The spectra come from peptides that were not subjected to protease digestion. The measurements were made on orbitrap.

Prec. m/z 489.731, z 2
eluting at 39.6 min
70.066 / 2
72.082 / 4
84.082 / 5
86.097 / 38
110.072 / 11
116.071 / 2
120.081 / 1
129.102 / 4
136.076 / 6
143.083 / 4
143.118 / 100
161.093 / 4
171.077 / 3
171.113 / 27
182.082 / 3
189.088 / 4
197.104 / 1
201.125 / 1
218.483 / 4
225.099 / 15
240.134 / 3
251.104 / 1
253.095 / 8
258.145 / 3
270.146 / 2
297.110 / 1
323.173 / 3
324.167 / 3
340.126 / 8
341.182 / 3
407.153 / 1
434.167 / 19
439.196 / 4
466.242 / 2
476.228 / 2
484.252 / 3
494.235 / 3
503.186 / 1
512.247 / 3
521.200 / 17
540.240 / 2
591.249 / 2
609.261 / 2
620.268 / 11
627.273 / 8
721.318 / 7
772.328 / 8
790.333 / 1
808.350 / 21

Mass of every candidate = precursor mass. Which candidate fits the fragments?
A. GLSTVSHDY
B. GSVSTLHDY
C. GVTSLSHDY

A
b and y ion matches: 9 for A, 3 for B and 6 for C.

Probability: 99%
Ion assignments: 72.08 = V immonium, 86.10 = L/I immonium, 110.07 = H immonium, 136.08 = Y immonium, 143.12 = a2, 161.09 = internal ST-CO, 171.08 = internal ST-H2O, 171.11 = b2, 182.08 = y1, 189.09 = internal ST, 197.10 = internal SH-CO, 201.13 = internal LS, 225.10 = internal SH, 240.13 = b3-H2O, 253.10 = internal HD, 258.15 = b3, 297.11 = y2, 324.17 = internal VSH, 340.13 = internal SHD, 341.18 = b4-H2O, 434.17 = y3, 439.20 = internal VSHD, 503.19 = y4-H2O, 521.20 = y4, 620.27 = y5, 721.32 = y6, 790.33 = y7-H2O, 808.35 = y7